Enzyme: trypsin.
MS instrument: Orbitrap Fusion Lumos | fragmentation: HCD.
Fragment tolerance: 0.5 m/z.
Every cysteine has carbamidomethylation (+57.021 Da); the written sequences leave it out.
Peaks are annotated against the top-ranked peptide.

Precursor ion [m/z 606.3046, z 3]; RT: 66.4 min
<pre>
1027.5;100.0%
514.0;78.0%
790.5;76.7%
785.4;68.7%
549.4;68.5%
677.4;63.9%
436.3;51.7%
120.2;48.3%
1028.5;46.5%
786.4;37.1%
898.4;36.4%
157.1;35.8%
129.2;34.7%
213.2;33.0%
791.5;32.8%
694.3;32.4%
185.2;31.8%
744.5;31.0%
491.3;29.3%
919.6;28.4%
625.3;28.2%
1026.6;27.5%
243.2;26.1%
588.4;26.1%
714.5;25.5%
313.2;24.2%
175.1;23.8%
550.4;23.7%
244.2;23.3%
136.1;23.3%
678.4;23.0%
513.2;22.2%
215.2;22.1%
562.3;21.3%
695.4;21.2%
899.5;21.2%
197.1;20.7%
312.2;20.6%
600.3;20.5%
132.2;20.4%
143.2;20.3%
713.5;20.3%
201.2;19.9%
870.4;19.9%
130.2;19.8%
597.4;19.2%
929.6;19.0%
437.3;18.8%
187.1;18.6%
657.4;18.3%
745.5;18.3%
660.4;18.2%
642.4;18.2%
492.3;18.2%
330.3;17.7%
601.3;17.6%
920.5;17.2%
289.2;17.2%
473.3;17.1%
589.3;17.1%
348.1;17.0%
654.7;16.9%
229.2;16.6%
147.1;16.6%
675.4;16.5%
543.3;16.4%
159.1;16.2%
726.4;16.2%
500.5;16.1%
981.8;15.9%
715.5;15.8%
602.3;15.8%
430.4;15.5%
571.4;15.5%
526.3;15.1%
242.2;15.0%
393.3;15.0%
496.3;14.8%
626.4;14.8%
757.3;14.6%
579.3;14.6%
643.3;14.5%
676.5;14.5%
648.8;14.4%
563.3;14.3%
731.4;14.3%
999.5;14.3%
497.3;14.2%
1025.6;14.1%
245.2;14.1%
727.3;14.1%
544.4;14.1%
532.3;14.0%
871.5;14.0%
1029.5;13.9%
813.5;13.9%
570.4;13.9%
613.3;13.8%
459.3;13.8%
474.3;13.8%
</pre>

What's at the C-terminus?
Arginine, symbol R.

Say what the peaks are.
1027.5 b8 | 790.5 y6 | 785.4 b6 | 549.4 y4 | 677.4 y5 | 436.3 y3 | 120.2 immonium F | 1028.5 b8 13C | 786.4 b6 13C | 898.4 b7 | 157.1 y1-H2O | 791.5 y6 13C | 919.6 y7 | 625.3 b5 | 313.2 b5²⁺ | 175.1 y1 | 550.4 y4 13C | 678.4 y5 13C | 899.5 b7 13C | 437.3 y3 13C | 660.4 y5-NH3 | 920.5 y7 13C | 289.2 y2 | 393.3 b6²⁺ | 496.3 b4 | 626.4 b5 13C | 532.3 y4-NH3

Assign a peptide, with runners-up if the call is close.
(-17.03)-QRLDECLELQLFNR
Assignment confidence: 0.99
Competing matches: n/a

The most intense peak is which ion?
m/z 1027.5 is identified as b8, representing the first 8 residues (QRLDECLE), charge 1+.

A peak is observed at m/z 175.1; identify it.
That peak, m/z 175.1, is y1: the last residue (R), charge 1+.

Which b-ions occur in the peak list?
b4, b5, b6, b7 and b8.

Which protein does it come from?
Spectrin alpha chain (A0A913XIN2), residues 1386 to 1399.